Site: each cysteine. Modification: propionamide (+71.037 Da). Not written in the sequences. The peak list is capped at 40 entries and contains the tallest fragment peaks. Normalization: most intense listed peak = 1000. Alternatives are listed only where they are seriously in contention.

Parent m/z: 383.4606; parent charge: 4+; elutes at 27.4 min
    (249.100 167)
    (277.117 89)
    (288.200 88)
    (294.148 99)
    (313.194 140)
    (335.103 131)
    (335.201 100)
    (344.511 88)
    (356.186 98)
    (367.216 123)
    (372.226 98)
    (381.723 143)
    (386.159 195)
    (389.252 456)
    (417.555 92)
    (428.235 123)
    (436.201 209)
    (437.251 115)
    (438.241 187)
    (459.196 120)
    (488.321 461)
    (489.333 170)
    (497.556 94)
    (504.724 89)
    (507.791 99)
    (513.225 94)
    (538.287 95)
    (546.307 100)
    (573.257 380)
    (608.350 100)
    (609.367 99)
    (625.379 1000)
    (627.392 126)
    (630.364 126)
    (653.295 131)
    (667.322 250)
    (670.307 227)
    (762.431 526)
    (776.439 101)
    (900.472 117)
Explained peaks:
389.252: y3
488.321: y4
625.379: y5
313.194: y5²⁺
381.723: y6²⁺
335.201: y8³⁺
372.226: y3-NH3
608.350: y5-NH3
What it could be:
1. GDNQILQHHVLTR: probable, 90%
Modifications: none
Formula: C65H107N23O20
Mass error: +4.6 ppm
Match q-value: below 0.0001
Protein: Stonin-2 (STON2, Q8WXE9)
Organism: Homo sapiens
Precursor neutral mass: 1529.813 Da
Residues the ladder does not order: G1-I5, L6-Q7, L11-R13

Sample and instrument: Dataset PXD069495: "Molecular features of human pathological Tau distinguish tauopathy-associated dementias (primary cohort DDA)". Species of origin: Homo sapiens. Experimental condition: material: cerebral cortex; clinical group: Alzheimer disease; extract: sarkosyl-insoluble fraction. The enzyme used for digestion was trypsin. Analysis was carried out on timsTOF Pro.